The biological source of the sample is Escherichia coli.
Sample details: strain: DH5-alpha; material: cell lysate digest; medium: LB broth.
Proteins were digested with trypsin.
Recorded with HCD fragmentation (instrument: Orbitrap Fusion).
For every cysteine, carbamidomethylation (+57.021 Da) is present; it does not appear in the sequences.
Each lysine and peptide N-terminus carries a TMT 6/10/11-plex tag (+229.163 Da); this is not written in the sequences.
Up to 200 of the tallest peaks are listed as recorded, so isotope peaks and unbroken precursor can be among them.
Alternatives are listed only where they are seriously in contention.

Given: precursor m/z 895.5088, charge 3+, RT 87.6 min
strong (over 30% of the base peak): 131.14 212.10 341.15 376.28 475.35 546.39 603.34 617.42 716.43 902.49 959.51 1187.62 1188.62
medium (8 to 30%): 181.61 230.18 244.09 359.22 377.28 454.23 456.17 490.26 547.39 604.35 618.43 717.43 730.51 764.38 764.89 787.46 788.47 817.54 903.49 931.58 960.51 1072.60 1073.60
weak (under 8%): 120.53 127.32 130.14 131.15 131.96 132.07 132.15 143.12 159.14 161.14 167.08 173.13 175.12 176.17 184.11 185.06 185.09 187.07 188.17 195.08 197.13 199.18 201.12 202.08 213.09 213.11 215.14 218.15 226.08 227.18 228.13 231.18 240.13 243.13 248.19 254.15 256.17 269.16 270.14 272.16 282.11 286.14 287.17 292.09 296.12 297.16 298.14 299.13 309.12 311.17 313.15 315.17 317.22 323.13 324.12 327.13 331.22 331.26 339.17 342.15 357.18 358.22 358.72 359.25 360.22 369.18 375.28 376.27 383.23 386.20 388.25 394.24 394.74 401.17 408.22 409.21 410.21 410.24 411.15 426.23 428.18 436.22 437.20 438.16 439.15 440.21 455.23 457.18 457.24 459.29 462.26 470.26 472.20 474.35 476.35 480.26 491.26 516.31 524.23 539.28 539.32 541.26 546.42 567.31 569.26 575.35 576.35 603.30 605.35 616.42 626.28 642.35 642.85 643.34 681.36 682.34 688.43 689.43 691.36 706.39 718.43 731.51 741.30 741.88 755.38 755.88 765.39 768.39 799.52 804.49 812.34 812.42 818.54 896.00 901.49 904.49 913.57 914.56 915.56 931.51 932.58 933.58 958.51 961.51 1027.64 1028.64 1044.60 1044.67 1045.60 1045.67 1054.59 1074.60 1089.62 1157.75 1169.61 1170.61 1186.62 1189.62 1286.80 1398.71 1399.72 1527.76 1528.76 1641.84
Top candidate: EMLIADGIDPNELLNSLAAVK, 99%
Error: +6.5 ppm; Share of listed intensity explained: 84%; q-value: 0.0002; Taxon: Escherichia coli; Precursor neutral mass: 2683.505 Da
Annotated peaks: 131.14: tag reporter | 1187.62: b9+ | 376.28: y1+ | 1188.62: b9+ iso1 | 617.42: y4+ | 341.15: internal-PNE | 603.34: b3+ | 546.39: y3+ | 475.35: y2+ | 716.43: b4+ | 902.49: b6+ | 959.51: b7+ | 212.10: internal-PN | 1072.60: b8+ | 490.26: b2+ | 787.46: b5+ | 931.58: y7+ | 903.49: b6+ iso1 | 1073.60: b8+ iso1 | 960.51: b7+ iso1 | 618.43: y4+ iso1 | 730.51: y5+ | 717.43: b4+ iso1 | 817.54: y6+ | 359.22: b1+ | 456.17: internal-DPNE | 547.39: y3+ iso1 | 604.35: b3+ iso1 | 454.23: internal-PNEL | 244.09: internal-NE | 788.47: b5+ iso1 | 377.28: y1+ iso1 | 575.35: a3+ | 932.58: y7+ iso1 | 327.13: internal-DPN | 1189.62: b9+ iso2 | 1044.67: y8+ | 1044.60: a8+ | 476.35: y2+ iso1 | 1169.61: b9-H2O+ | 342.15: internal-PNE iso1 | 202.08: internal-NS | 818.54: y6+ iso1 | 184.11: internal-PN-CO | 297.16: internal-LNS-H2O | 1045.60: a8+ iso1 | 315.17: internal-LNS | 1170.61: b9-H2O+ iso1 | 1045.67: y8+ iso1 | 731.51: y5+ iso1 | 357.18: internal-NEL | 213.09: internal-DP | 914.56: y7-NH3+ | 688.43: a4+ | 130.14: tag reporter | 339.17: internal-NEL-H2O | 491.26: b2+ iso1 | 1528.76: b12+ iso1 | 226.08: internal-NE-H2O | 961.51: b7+ iso2 | 286.14: internal-DGI | 904.49: b6+ iso2 | 331.22: a1+ | 228.13: internal-LN | 213.11: internal-PN iso1 | 457.18: internal-DPNE iso1 | 1527.76: b12+ | 185.09: internal-DP-CO | 1074.60: b8+ iso2 | 462.26: a2+ | 199.18: internal-LI-CO | 455.23: internal-PNEL iso1 | 215.14: internal-EL-CO | 1157.75: y9+ | 689.43: a4+ iso1 | 401.17: internal-DGID | 272.16: internal-SLA | 1027.64: y8-NH3+ | 915.56: y7-NH3+ iso1 | 227.18: internal-LI | 1028.64: y8-NH3+ iso1 | 386.20: internal-NSLA | 718.43: b4+ iso2 | 1286.80: y10+ | 913.57: y7-H2O+ | 605.35: b3+ iso2 | 1398.71: b11+ | 173.13: internal-SL-CO | 323.13: internal-PNE-H2O | 576.35: a3+ iso1 | 187.07: internal-AD | 201.12: internal-SL | 1054.59: b8-H2O+ | 243.13: internal-EL | 799.52: y6-H2O+ | 131.15: tag reporter | 1089.62: y19-NH3++ | 933.58: y7+ iso2 | 360.22: b1+ iso1 | 358.22: internal-MLI | 359.25: y1-NH3+ | 931.51: a7+ | 440.21: internal-IDPN | 256.17: internal-LAA | 254.15: internal-SLA-H2O